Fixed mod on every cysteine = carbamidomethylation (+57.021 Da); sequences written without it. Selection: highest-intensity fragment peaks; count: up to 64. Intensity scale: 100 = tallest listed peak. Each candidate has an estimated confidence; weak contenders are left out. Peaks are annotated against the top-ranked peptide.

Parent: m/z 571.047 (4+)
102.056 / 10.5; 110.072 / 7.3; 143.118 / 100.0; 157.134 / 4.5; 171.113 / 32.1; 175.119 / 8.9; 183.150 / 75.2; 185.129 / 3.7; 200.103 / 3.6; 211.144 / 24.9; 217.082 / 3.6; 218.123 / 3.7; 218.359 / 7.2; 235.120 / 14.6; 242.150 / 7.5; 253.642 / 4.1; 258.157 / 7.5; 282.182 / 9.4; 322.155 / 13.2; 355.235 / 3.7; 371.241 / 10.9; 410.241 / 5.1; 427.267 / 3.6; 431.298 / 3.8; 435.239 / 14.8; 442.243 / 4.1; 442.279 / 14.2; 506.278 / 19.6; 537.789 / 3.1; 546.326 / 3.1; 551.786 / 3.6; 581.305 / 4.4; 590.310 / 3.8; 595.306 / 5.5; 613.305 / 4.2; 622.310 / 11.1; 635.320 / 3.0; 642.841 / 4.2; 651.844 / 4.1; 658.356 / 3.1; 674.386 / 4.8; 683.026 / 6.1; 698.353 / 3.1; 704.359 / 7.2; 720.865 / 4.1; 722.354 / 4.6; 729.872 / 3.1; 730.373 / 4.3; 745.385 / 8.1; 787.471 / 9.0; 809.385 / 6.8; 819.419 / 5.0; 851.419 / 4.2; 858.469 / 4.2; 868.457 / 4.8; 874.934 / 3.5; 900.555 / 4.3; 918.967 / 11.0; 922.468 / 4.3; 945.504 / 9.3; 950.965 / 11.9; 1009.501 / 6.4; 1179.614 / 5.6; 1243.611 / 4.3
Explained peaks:
175.119,y1+
322.155,y2+
435.239,y3+
218.123,y3++
506.278,y4+
253.642,y4++
635.320,y5+
722.354,y6+
809.385,y7+
922.468,y8+
1009.501,y9+
1243.611,y11+
622.310,y11++
851.419,y14++
950.965,y16++
704.359,y18+++
171.113,b2+
258.157,y2-CH4SO+
371.241,y3-CH4SO+
442.279,y4-CH4SO+
658.356,y6-CH4SO+
745.385,y7-CH4SO+
858.469,y8-CH4SO+
945.504,y9-CH4SO+
1179.614,y11-CH4SO+
590.310,y11-CH4SO++
613.305,y11-H2O++
819.419,y14-CH4SO++
918.967,y16-CH4SO++
143.118,a2+
157.134,internal-IA-CO
183.150,internal-PI-CO
185.129,internal-IA
200.103,internal-AQ
211.144,internal-PI
217.082,internal-SE
235.120,internal-PH
282.182,internal-PIA
410.241,internal-PIAQ
442.243,internal-AQK(gg)
102.056,immonium E
110.072,immonium H
Candidate: AVPIAQK(gg)SEPHSLSSEALM(ox)R
ID confidence: confident
Mods: a diglycine remnant of ubiquitin on K7 and oxidation on M19 | Molecular formula: C96H161N29O33S | Calculated monoisotopic mass: 2280.1532 Da | Explained intensity: 84% | From protein: Diablo IAP-binding mitochondrial protein (DIABLO, Q9NR28) | Position in protein: 56-75 | Organism: Homo sapiens | Precursor neutral mass: 2280.159 Da | Cleavage: one end was not made by the enzyme | Residues whose order the peaks leave open: A1-V2, P3-I4, A5-Q6, K7-E9, P10-H11

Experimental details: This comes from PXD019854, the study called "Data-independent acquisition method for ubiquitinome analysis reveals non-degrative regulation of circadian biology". Sample species: Homo sapiens. The study develops a data-independent acquisition workflow for antibody-enriched diGly (ubiquitin remnant) peptides and applies it to TNF signaling and the circadian ubiquitinome in human cell lines. Conditions of this sample: strain: U2OS; material: cells; treatment: MG132 (proteasome inhibitor); dose: 10 µM; time: 4 h; medium: DMEM with 10% fetal bovine serum; extract: diGly (K-ε-GG) antibody enrichment; fraction: pool P1. Digestion of the proteins employed trypsin. The fragmentation method was HCD, and the measurements were made on Q Exactive.